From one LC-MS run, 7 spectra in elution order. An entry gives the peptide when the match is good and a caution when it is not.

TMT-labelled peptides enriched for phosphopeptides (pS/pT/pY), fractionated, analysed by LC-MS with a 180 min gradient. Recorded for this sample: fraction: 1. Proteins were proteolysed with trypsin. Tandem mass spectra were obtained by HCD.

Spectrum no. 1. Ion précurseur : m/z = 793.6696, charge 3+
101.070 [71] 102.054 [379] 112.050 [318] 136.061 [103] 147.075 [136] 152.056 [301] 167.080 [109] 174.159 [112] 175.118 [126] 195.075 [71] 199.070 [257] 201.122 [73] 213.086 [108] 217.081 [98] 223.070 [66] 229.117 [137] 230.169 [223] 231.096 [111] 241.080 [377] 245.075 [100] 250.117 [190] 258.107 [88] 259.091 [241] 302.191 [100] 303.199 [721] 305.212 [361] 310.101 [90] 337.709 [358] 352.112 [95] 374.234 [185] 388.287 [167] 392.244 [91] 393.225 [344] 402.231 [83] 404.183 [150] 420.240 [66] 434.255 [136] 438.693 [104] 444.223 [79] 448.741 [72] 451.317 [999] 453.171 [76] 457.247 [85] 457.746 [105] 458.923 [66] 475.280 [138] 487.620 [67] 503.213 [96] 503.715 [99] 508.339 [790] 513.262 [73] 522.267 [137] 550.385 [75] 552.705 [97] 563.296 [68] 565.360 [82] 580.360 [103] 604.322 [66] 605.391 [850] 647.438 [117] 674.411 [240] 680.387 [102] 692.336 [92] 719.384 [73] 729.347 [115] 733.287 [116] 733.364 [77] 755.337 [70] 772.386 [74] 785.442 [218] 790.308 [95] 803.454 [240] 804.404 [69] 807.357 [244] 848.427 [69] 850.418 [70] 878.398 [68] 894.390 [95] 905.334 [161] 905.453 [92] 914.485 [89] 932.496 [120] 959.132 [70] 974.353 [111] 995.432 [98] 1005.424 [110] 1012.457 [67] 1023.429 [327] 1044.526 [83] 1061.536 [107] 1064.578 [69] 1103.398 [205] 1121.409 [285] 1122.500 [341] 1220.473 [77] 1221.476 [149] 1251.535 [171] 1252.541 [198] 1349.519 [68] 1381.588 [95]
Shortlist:
1. [+304.2071]-S[+79.9663]TC[+57.0215]GDSEVEEES[+79.9663]PGK[+304.2071]: weak
2. [+304.2071]-ST[+79.9663]C[+57.0215]GDSEVEEES[+79.9663]PGK[+304.2071]: weak
Fragment annotation for the leading candidate:
- 102.054: immonium E
- 199.070: internal-SE-18
- 201.122: internal-EV-28
- 217.081: internal-SE
- 229.117: internal-EV
- 231.096: internal-EE-28
- 241.080: internal-EE-18
- 259.091: internal-EE
- 303.199: y3^2+
- 305.212: whole tag
- 337.709: y4-98^2+
- 402.231: y5-98^2+
- 451.317: y1
- 475.280: b2-98
- 508.339: y2
- 605.391: y3
- 674.411: y4-98
- 692.336: b4-98
- 733.287: b3
- 772.386: y4
- 790.308: b4
- 803.454: y5-98
- 807.357: b5-98
- 894.390: b6-98
- 905.334: b5
- 932.496: y6-98
- 974.353: b6-18
- 1012.457: y6-18
- 1023.429: b7-98
- 1061.536: y7-98
- 1103.398: b7-18
- 1121.409: b7
- 1122.500: b8-98
- 1220.473: b8
- 1251.535: b9-98
- 1252.541: b9-98 isotope
- 1349.519: b9

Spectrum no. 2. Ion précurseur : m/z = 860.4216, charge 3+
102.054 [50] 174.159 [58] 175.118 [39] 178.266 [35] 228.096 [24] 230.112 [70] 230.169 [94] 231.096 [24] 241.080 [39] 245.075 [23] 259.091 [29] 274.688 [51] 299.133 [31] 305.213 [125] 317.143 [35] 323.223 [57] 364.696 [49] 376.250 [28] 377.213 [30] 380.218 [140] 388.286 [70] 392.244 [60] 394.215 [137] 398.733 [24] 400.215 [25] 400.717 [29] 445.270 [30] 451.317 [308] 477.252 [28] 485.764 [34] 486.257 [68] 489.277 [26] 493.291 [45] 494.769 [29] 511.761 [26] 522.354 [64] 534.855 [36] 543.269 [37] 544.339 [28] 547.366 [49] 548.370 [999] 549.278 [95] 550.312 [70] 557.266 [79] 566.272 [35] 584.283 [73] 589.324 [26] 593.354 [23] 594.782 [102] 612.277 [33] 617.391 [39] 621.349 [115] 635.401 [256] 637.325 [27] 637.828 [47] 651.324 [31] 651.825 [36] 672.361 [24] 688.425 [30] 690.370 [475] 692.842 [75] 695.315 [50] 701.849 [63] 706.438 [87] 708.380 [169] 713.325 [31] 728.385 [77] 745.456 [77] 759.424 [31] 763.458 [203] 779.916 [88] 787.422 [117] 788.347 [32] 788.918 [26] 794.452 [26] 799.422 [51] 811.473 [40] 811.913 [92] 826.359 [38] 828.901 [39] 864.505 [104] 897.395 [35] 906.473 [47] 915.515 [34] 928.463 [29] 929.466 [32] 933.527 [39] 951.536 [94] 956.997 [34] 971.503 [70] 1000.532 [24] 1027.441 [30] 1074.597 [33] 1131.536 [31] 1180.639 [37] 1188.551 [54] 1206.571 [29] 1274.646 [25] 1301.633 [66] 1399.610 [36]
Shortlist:
1. [+304.2071]-STGAS[+79.9663]PPSC[+57.0215]GITQSTGASPK[+304.2071]: strong
2. [+304.2071]-STGASPPS[+79.9663]C[+57.0215]GITQSTGASPK[+304.2071]: very weak
Share of listed intensity explained: 53% | Bonds covered: 13 of 19 | Order not fixed by the main ion series: P6-I11, T12-Q13
Fragment annotation for the leading candidate:
- 230.112: internal-TQ
- 274.688: y2^2+
- 299.133: internal-TQS-18
- 305.213: whole tag
- 317.143: internal-TQS
- 392.244: b1
- 400.215: internal-GITQ
- 451.317: y1
- 493.291: b2
- 548.370: y2
- 550.312: b3
- 593.354: a4
- 612.277: internal-PPSC[+57.0215]GI
- 617.391: y3-18
- 621.349: b4
- 635.401: y3
- 688.425: y4-18
- 690.370: b5-98
- 706.438: y4
- 763.458: y5
- 787.422: b6-98
- 788.347: b5
- 864.505: y6
- 933.527: y7-18
- 951.536: y7
- 971.503: b8-98
- 1131.536: b9-98
- 1180.639: y9
- 1188.551: b10-98
- 1301.633: b11-98
- 1399.610: b11

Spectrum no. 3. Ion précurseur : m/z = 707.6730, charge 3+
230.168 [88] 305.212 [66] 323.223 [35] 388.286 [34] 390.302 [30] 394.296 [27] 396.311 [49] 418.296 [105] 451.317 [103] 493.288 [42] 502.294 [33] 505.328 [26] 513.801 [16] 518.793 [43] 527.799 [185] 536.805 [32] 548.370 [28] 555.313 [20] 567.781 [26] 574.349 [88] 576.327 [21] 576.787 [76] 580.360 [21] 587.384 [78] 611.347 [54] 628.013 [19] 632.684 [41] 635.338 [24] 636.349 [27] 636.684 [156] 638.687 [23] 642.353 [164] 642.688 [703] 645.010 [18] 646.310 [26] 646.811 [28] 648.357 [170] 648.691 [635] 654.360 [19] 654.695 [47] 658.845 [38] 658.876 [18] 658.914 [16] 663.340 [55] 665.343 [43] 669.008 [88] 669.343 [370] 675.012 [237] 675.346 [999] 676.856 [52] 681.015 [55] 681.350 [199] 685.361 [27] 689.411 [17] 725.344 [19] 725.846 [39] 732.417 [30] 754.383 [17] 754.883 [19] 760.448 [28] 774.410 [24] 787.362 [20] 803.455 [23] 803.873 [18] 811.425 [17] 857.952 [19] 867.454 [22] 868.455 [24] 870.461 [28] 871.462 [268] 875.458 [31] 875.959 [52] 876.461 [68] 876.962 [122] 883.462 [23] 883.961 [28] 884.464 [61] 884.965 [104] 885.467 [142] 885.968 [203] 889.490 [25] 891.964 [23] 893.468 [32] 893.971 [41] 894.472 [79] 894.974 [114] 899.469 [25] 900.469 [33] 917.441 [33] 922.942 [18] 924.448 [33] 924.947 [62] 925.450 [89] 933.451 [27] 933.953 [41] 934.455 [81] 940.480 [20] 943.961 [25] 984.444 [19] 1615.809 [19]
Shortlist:
1. [+304.2071]-LSS[+79.9663]TGPRS[+79.9663]PYC[+57.0215]K[+304.2071]: strong
Share of listed intensity explained: 16% | Bonds covered: 8 of 11 | Order not fixed by the main ion series: T4-G5, P6-S8
Fragment annotation:
- 305.212: whole tag
- 390.302: a1
- 418.296: b1
- 451.317: y1
- 493.288: b7-98^2+
- 505.328: b2
- 574.349: b3-98
- 576.787: b8-98^2+
- 611.347: y2
- 646.310: y7^2+
- 646.811: y7^2+ isotope
- 675.012: precursor-98^3+
- 725.344: y9^2+
- 732.417: b5-98
- 774.410: y3
- 871.462: y4
- 940.480: y5-98

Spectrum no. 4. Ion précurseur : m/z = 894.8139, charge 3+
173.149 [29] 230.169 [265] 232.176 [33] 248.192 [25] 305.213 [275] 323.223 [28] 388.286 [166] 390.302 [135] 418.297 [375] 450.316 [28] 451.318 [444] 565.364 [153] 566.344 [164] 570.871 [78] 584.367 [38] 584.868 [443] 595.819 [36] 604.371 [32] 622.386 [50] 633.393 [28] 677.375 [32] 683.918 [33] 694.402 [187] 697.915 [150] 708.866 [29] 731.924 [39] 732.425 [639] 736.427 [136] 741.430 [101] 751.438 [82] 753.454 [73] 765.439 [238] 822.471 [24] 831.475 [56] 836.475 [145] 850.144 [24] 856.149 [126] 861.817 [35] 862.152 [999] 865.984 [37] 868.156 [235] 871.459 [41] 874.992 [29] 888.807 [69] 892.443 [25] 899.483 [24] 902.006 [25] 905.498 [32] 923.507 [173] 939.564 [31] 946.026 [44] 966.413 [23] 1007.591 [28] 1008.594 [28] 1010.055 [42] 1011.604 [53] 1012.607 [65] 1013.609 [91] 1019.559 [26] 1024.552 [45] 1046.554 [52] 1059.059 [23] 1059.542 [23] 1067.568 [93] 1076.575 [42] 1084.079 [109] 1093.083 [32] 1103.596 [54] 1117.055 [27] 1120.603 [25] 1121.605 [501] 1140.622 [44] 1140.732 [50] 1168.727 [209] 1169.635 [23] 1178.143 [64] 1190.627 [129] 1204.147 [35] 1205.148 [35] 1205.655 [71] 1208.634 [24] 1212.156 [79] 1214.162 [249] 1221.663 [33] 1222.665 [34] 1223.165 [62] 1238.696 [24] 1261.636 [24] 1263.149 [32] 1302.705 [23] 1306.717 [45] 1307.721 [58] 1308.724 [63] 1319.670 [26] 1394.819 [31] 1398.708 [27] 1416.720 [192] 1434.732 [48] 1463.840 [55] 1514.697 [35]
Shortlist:
1. [+304.2071]-IFGNK[+304.2071]PES[+79.9663]PTSAAQDK[+304.2071]: very strong
Share of listed intensity explained: 68% | Bonds covered: 15 of 15 | Order not fixed by the main ion series: none
Fragment annotation:
- 305.213: whole tag
- 390.302: a1
- 418.297: b1
- 451.318: y1
- 565.364: b2
- 566.344: y2
- 584.868: b5^2+
- 595.819: y9-98^2+
- 604.371: b3-18
- 622.386: b3
- 633.393: b6^2+
- 677.375: y3-17
- 694.402: y3
- 697.915: b7^2+
- 708.866: y11-98^2+
- 732.425: b8-98^2+
- 736.427: b4
- 751.438: internal-FGNK[+304.2071]
- 765.439: y4
- 831.475: b10-98^2+
- 836.475: y5
- 862.152: precursor-98^3+
- 871.459: b10-18^2+
- 874.992: b11-98^2+
- 888.807: precursor-18^3+
- 905.498: y6-18
- 923.507: y6
- 946.026: b13-98^2+
- 1010.055: b14-98^2+
- 1024.552: y7
- 1059.542: y14^2+
- 1067.568: b15-98^2+
- 1084.079: y15-98^2+
- 1103.596: y8-18
- 1121.605: y8
- 1140.732: a5
- 1168.727: b5
- 1190.627: y9-98
- 1319.670: y10-98
- 1394.819: b7
- 1416.720: y11-98
- 1463.840: b8-98
- 1514.697: y11

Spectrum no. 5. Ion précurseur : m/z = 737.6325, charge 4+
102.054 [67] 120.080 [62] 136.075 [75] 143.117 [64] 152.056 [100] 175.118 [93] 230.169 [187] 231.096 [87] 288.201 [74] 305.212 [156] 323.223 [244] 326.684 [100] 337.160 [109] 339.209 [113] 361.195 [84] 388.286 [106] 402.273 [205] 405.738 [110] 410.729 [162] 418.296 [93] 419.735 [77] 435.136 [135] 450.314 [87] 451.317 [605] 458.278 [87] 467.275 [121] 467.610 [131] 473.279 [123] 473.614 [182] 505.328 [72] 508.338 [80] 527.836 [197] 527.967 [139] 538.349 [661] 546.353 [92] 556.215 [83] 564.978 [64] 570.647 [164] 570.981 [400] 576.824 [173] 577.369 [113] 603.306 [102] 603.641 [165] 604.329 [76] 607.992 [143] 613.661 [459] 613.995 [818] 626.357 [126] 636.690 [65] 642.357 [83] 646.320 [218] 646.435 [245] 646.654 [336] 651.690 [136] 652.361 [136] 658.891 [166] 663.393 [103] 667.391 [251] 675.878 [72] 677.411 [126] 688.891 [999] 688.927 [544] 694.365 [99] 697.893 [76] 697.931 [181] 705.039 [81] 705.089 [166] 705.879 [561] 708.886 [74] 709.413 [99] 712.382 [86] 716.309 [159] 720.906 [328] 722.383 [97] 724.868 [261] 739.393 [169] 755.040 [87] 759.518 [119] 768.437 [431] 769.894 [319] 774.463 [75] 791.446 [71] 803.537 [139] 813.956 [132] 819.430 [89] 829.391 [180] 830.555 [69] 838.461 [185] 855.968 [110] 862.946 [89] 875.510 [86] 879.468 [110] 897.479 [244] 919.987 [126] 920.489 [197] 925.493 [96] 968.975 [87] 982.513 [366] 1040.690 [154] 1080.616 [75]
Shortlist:
1. [+304.2071]-SLM[+15.9949]SVSGIESVNGDVPAT[+79.9663]PVK[+304.2071]R: strong
Share of listed intensity explained: 15% | Bonds covered: 11 of 21 | Order not fixed by the main ion series: S1-L2, I8-N12, G13-D14, P16-T18, P19-K21
Fragment annotation:
- 102.054: immonium E
- 175.118: y1
- 305.212: whole tag
- 402.273: y4^2+
- 505.328: b2
- 527.836: y7-98^2+
- 576.824: y7^2+
- 577.369: y8-98^2+
- 626.357: y8^2+
- 652.361: b3
- 663.393: y10-98^2+
- 712.382: y10^2+
- 739.393: b4
- 774.463: b5-64
- 803.537: y4
- 838.461: b5
- 925.493: b6
- 982.513: b7

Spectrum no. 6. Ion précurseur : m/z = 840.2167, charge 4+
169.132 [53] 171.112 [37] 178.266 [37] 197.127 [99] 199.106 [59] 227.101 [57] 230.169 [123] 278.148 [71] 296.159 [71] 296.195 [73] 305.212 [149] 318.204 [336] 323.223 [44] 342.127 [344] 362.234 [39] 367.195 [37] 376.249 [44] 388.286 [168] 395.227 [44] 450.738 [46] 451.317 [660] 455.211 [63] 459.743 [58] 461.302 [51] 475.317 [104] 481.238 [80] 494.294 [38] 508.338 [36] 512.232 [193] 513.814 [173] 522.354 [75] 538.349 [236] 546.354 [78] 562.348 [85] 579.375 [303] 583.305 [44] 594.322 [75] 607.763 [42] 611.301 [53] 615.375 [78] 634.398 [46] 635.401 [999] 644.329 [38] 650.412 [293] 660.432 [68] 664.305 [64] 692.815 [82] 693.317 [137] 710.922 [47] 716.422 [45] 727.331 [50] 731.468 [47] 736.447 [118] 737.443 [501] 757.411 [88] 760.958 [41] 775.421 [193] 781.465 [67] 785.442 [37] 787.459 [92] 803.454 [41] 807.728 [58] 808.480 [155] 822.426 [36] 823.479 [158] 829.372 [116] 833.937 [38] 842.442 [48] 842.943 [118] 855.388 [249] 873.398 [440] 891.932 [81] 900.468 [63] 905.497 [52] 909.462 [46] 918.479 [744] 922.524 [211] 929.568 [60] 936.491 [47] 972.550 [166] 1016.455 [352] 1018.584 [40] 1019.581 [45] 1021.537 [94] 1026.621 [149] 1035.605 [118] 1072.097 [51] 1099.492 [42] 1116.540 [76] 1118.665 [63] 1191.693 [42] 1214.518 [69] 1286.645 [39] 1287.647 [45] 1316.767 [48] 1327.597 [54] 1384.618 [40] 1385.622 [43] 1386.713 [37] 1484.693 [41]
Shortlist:
1. [+304.2071]-GIAS[+79.9663]TSDPPTANIK[+304.2071]PTPVVSTPSK[+304.2071]: moderate
2. [+304.2071]-GIASTS[+79.9663]DPPTANIK[+304.2071]PTPVVSTPSK[+304.2071]: very weak
3. [+304.2071]-GIAST[+79.9663]SDPPTANIK[+304.2071]PTPVVSTPSK[+304.2071]: very weak
Fragment annotation for the leading candidate:
- 278.148: internal-PPT-18
- 296.159: internal-PPT
- 296.195: internal-PVV
- 305.212: whole tag
- 318.204: y3^2+
- 362.234: b1
- 367.195: internal-PPTA
- 395.227: internal-PTPV
- 451.317: y1
- 475.317: b2
- 481.238: internal-PPTAN
- 494.294: internal-PTPVV
- 538.349: y2
- 546.354: b3
- 594.322: internal-PPTANI
- 615.375: b4-98
- 635.401: y3
- 660.432: internal-NIK[+304.2071]
- 716.422: b5-98
- 731.468: internal-ANIK[+304.2071]
- 736.447: y4
- 781.465: y17^3+
- 803.454: b6-98
- 823.479: y5
- 918.479: b7-98
- 929.568: internal-PTANIK[+304.2071]
- 972.550: b14-98^2+
- 1016.455: b7
- 1021.537: b14^2+
- 1118.665: y8
- 1316.767: y10

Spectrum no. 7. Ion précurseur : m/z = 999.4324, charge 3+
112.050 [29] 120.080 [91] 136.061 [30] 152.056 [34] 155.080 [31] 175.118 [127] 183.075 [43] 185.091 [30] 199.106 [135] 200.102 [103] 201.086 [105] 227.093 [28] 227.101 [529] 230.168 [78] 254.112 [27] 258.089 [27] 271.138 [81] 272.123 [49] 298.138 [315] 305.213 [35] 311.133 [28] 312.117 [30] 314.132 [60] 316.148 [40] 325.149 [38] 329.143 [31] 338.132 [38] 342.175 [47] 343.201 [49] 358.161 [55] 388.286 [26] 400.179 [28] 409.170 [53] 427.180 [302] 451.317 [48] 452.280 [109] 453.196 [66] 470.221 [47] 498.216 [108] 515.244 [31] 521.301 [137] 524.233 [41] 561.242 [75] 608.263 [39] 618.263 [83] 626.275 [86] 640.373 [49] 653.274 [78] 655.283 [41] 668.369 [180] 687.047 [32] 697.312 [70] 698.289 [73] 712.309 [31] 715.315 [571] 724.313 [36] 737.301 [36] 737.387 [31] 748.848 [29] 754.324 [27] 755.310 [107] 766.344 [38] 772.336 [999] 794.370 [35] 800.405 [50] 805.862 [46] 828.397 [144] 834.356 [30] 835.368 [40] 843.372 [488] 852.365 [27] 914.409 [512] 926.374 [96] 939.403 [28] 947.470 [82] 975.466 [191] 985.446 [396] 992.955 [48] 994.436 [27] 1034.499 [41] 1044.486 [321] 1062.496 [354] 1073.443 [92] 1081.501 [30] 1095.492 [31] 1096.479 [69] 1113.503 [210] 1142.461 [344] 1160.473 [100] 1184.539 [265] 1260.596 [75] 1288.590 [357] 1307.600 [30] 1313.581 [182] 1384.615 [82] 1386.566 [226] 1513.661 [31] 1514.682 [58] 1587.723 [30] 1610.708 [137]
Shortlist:
1. [+304.2071]-FS[+79.9663]FC[+57.0215]FSPEPEAEAQAAAGPGPC[+57.0215]ER: very strong
Share of listed intensity explained: 83% | Bonds covered: 19 of 23 | Order not fixed by the main ion series: S2-F3, P7-E8, P21-E23
Fragment annotation:
- 120.080: immonium F
- 155.080: internal-GP
- 175.118: y1
- 183.075: internal-EA-18
- 185.091: internal-SP
- 199.106: internal-PE-28
- 200.102: internal-AQ
- 201.086: internal-EA
- 227.101: internal-PE
- 254.112: internal-AEA-18
- 258.089: internal-PC[+57.0215]
- 271.138: internal-AQA
- 272.123: internal-AEA
- 298.138: internal-PEA
- 305.213: whole tag
- 311.133: internal-EAQ-18
- 314.132: internal-SPE
- 329.143: internal-EAQ
- 342.175: internal-AQAA
- 358.161: y6^2+
- 400.179: internal-AEAQ
- 427.180: internal-EPEA
- 452.280: b1
- 453.196: internal-PEPE
- 498.216: internal-PEAEA
- 521.301: b2-98
- 524.233: internal-PEPEA
- 561.242: y4
- 618.263: y5
- 626.275: internal-PEAEAQ
- 653.274: internal-PEPEAE
- 668.369: b3-98
- 698.289: y6-17
- 715.315: y6
- 754.324: y7-18
- 755.310: y7-17
- 766.344: b3
- 772.336: y7
- 805.862: y16^2+
- 828.397: b4-98
- 843.372: y8
- 914.409: y9
- 926.374: b4
- 975.466: b5-98
- 985.446: y10
- 1062.496: b6-98
- 1073.443: b5
- 1095.492: y11-18
- 1096.479: y11-17
- 1113.503: y11
- 1142.461: b6-18
- 1160.473: b6
- 1184.539: y12
- 1288.590: b8-98
- 1313.581: y13
- 1384.615: y14
- 1386.566: b8
- 1513.661: y15
- 1514.682: b10-98
- 1610.708: y16